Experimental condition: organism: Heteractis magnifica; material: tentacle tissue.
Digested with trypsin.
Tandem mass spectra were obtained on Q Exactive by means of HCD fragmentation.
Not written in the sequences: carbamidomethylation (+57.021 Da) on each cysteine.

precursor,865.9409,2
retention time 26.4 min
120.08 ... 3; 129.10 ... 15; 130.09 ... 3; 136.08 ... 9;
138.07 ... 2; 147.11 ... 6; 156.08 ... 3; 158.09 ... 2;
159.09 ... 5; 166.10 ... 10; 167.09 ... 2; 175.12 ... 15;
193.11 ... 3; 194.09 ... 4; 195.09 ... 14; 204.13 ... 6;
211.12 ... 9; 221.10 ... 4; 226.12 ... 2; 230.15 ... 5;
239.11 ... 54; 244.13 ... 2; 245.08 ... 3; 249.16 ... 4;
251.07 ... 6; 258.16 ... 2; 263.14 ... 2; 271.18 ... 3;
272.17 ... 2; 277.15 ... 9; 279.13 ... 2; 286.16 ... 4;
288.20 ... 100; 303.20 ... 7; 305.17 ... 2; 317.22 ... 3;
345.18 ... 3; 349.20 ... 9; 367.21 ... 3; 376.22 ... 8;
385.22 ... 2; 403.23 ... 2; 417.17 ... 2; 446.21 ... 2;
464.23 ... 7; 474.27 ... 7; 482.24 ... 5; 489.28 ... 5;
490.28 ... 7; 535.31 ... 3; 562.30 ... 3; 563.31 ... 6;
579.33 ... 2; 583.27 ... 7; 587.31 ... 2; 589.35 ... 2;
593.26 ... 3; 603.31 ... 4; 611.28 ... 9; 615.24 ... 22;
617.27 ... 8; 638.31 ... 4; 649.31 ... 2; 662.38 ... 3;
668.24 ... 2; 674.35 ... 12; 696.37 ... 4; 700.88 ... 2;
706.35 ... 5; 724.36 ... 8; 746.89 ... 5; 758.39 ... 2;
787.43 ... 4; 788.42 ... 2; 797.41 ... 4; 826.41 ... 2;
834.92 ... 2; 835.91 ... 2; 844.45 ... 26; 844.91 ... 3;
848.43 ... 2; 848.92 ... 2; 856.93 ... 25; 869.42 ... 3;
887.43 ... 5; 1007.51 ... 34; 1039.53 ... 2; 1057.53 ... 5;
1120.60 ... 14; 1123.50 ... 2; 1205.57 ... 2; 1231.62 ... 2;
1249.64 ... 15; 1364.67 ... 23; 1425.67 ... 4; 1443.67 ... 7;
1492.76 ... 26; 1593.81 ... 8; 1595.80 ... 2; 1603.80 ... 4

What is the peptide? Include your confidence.
HTKDEIYGIAEADLR 99%

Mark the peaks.
m/z 136.08: imm. Y
m/z 158.09: y1-NH3
m/z 175.12: y1
m/z 211.12: a2
m/z 221.10: b2-H2O
m/z 230.15: internal-TK
m/z 239.11: b2
m/z 244.13: internal-KD
m/z 245.08: internal-DE
m/z 249.16: internal-IY-CO
m/z 271.18: y2-NH3
m/z 277.15: internal-IY
m/z 288.20: y2
m/z 345.18: internal-TKD
m/z 349.20: b3-H2O
m/z 367.21: b3
m/z 385.22: y3-H2O
m/z 403.23: y3
m/z 464.23: b4-H2O
m/z 474.27: y4
m/z 482.24: b4
m/z 593.26: b5-H2O
m/z 603.31: y5
m/z 611.28: b5
m/z 674.35: y6
m/z 696.37: a6
m/z 706.35: b6-H2O
m/z 724.36: b6
m/z 746.89: y13^2+
m/z 787.43: y7
m/z 797.41: y14^2+
m/z 844.45: y8
m/z 856.93: prec-H2O^2+
m/z 869.42: b7-H2O
m/z 887.43: b7
m/z 1007.51: y9
m/z 1039.53: b9-H2O
m/z 1057.53: b9
m/z 1120.60: y10
m/z 1231.62: y11-H2O
m/z 1249.64: y11
m/z 1364.67: y12
m/z 1425.67: b13-H2O
m/z 1443.67: b13
m/z 1492.76: y13
m/z 1593.81: y14

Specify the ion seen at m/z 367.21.
m/z 367.21 is identified as b3, representing the first 3 residues (HTK), charge 1+.